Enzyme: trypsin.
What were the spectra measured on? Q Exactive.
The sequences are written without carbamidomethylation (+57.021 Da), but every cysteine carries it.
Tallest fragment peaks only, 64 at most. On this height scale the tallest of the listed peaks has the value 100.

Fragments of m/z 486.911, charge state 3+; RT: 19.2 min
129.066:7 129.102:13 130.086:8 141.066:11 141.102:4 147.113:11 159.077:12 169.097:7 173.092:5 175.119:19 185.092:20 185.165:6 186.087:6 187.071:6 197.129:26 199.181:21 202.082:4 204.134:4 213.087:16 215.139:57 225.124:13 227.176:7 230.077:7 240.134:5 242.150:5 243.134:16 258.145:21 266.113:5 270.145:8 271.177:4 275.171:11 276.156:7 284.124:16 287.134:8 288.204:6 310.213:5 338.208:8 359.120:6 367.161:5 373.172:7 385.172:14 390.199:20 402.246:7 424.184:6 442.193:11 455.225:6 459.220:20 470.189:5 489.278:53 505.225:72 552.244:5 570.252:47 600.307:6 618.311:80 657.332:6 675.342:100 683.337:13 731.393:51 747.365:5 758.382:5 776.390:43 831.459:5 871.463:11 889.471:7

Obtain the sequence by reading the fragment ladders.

The precursor appears at m/z 486.911 with charge 3+; its neutral mass is 1457.711 Da.

Reading the y ions from the C-terminus, with water plus a proton (19.018) as the start:
y1 175.119: +156.101 = R
y2 288.204: +113.085 = L/I
y3 402.246: +114.042 = N
y4 489.278: +87.032 = S
y? 675.342: +186.064 = possibly W, or A + D, or E + G
y? 776.390: +101.048 = T
y? 889.471: +113.081 = L/I
Delta mass, final y ion to intact peptide (MH+): 569.25 = residues not identified by this step

b ions, from the N-terminus, starting at a proton (1.007):
b2 213.087: +212.080 = possibly D + P
b3 284.124: +71.037 = A
b4 385.172: +101.048 = T
b5 442.193: +57.021 = G
b6 570.252: +128.059 = Q
b7 683.337: +113.085 = L/I

So far the sequence reads <212.080>ATGQLT<186.064>SNLR, with masses in place of the unread parts. Read L as L or I.

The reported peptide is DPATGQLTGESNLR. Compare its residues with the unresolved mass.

212.080 = DP (calculated 212.080)
186.064 = GE (calculated 186.064)
Total: 1457.711 Da calculated, 1457.711 Da from the precursor.

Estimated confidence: 0.99
Peak identities: 175.12 [y1]; 288.20 [y2]; 402.25 [y3]; 489.28 [y4]; 675.34 [y6]; 776.39 [y7]; 889.47 [y8]; 213.09 [b2]; 284.12 [b3]; 385.17 [b4]; 442.19 [b5]; 570.25 [b6]; 683.34 [b7]; 271.18 [y2-NH3]; 600.31 [y5-H2O]; 657.33 [y6-H2O]; 758.38 [y7-H2O]; 871.46 [y8-H2O]; 266.11 [b3-H2O]; 367.16 [b4-H2O]; 424.18 [b5-H2O]; 552.24 [b6-H2O]; 185.09 [a2]; 141.07 [int. TG-H2O]; 141.10 [int. PA-CO]; 159.08 [int. TG]; 169.10 [int. PA]; 173.09 [int. AT]; 186.09 [int. GQ]; 187.07 [int. GE]; 197.13 [int. LT-H2O]; 202.08 [int. SN]; 215.14 [int. LT]; 242.15 [int. QL]; 270.15 [int. PAT]; 287.13 [int. TGQ]; 455.23 [int. PATGQ]